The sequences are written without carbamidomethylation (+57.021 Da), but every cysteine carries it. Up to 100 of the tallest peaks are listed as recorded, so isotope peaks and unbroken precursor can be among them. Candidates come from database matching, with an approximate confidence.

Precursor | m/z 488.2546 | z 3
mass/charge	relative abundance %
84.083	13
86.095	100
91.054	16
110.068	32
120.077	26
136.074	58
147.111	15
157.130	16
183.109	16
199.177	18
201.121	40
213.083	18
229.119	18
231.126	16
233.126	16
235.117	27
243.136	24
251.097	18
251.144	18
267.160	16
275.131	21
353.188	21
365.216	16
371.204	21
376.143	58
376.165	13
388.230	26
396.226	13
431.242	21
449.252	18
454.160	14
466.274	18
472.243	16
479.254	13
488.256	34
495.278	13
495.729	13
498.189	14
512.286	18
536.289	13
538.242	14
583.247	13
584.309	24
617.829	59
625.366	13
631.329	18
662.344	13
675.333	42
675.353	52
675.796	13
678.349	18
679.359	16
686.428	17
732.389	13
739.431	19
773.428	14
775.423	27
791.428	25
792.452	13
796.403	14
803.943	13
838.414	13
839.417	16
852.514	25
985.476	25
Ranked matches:
1. LDGSTHLNIFFAK (0.99)
Modifications: none
Formula: C68H103N17O19
Explained intensity: 32%
Cleavages seen: 8 of 12
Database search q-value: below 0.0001
Protein match: Pappalysin-1 (PAPPA, Q13219)
Position in protein: 507-519
Residues the ladder does not order: G3-T5, L7-N8, F11-A12
Peak annotations: 86.095 = imm(L/I); 617.829 = y11 2+; 675.353 = y12 2+; 201.121 = a2; 488.256 = p 3+; 110.068 = imm(H); 852.514 = y7; 512.286 = y4; 229.119 = b2; 365.216 = y3; 183.109 = y3 2+; 147.111 = y1; 625.366 = y5; 495.278 = y8 2+; 838.414 = b8

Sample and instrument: Sample organism: Homo sapiens. Tryptic digest of 4 µg cell lysate injected directly on a 2 m, 100 µm i.d. monolithic silica C18 capillary column; 8 h gradient at 500 nL/min; TripleTOF 5600; UniProt search, 1% FDR. Peptides were produced with trypsin as the protease. The instrument was TripleTOF 5600.